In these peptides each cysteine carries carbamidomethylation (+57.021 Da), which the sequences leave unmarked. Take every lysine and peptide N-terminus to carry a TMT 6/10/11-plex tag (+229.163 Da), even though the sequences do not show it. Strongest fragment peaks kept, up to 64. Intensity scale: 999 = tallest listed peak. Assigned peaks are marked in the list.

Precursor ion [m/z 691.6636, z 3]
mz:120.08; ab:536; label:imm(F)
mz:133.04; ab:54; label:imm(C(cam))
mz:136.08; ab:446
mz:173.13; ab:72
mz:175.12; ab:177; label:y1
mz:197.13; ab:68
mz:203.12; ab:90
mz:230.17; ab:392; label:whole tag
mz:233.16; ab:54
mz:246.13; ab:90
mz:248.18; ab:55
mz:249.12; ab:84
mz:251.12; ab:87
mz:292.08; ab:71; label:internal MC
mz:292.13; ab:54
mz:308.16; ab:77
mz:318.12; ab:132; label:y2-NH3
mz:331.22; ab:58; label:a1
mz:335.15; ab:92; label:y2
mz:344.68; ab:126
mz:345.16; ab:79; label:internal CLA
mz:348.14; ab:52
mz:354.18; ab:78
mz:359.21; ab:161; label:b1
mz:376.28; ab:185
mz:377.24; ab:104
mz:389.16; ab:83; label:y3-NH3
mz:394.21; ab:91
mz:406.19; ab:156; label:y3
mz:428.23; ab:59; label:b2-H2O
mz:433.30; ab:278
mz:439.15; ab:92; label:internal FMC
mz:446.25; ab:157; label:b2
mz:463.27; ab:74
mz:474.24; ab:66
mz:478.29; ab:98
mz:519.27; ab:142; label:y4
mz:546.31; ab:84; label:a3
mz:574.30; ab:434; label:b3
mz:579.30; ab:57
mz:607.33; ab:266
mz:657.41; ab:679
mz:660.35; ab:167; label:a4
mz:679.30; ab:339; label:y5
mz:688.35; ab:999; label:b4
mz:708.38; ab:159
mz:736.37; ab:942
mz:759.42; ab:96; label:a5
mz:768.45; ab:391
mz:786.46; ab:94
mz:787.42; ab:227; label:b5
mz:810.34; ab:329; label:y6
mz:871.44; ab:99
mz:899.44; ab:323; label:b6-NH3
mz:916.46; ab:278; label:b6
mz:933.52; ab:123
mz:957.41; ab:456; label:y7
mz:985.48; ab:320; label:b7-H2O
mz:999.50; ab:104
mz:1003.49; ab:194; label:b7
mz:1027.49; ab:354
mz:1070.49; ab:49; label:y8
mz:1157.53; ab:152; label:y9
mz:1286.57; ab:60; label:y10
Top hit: ESQNVESIFMCLACR (confidence 99%)
Elemental formula: C83[13C]4H142N23[15N]O28S3 | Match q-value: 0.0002 | Observed mass: 2071.969 Da | Order not fixed by the main ion series: none

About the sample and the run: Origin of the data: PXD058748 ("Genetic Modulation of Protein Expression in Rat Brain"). The biological material was derived from Rattus norvegicus. The sample: material: whole brain. Proteins were digested with trypsin. Acquired on Orbitrap Fusion with HCD.